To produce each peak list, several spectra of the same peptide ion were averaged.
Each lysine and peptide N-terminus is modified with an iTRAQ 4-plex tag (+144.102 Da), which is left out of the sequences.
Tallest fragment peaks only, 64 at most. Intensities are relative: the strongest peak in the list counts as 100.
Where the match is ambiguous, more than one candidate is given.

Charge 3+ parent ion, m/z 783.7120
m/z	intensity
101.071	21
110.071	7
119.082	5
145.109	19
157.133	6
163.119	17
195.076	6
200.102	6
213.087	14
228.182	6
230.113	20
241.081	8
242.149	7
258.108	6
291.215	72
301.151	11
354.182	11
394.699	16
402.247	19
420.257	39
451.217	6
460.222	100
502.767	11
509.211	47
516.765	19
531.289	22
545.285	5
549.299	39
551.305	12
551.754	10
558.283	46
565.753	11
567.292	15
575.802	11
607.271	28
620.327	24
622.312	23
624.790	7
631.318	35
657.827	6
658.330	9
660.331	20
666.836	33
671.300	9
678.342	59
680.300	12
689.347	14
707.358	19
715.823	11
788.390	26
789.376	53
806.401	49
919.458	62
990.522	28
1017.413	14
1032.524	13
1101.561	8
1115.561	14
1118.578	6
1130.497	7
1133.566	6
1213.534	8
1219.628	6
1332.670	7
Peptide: RSYSS[Phospho]PDITQALQEEEK
Confidence: medium, 75%
Lower-ranked matches: RSYS[Phospho]SPDITQALQEEEK (very low, 25%)
Source protein: Ubiquitin carboxyl-terminal hydrolase 8 (Usp8, Q80U87) | Protein positions: 677-693 | Protein's organism: Mus musculus
Marked peaks (best match): 291.215 y1, 420.257 y2, 549.299 y3, 678.342 y4, 806.401 y5, 990.522 y7, 1118.578 y8, 1219.628 y9, 551.305 b3, 1017.413 b7, 509.211 b7 2+, 1130.497 b8, 565.753 b8 2+, 680.300 b10 2+, 715.823 b11 2+, 402.247 y2-H2O, 531.289 y3-H2O, 660.331 y4-H2O, 788.390 y5-H2O, 789.376 y5-NH3, 394.699 y5-H2O 2+, 1101.561 y8-NH3, 620.327 b4-H2O, 707.358 b5-H3PO4, 354.182 b5-H3PO4 2+, 460.222 b7-H3PO4 2+, 1032.524 b8-H3PO4, 516.765 b8-H3PO4 2+, 1133.566 b9-H3PO4, 1213.534 b9-H2O, 567.292 b9-H3PO4 2+, 607.271 b9-H2O 2+, 631.318 b10-H3PO4 2+, 671.300 b10-H2O 2+, 200.102 internal QA, 213.087 internal PD, 230.113 internal TQ, 242.149 internal LQ, 258.108 internal QE, 301.151 internal TQA, 101.071 imm Q, 145.109 cleaved tag

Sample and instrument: organism=Mus musculus. Frag. method: HCD.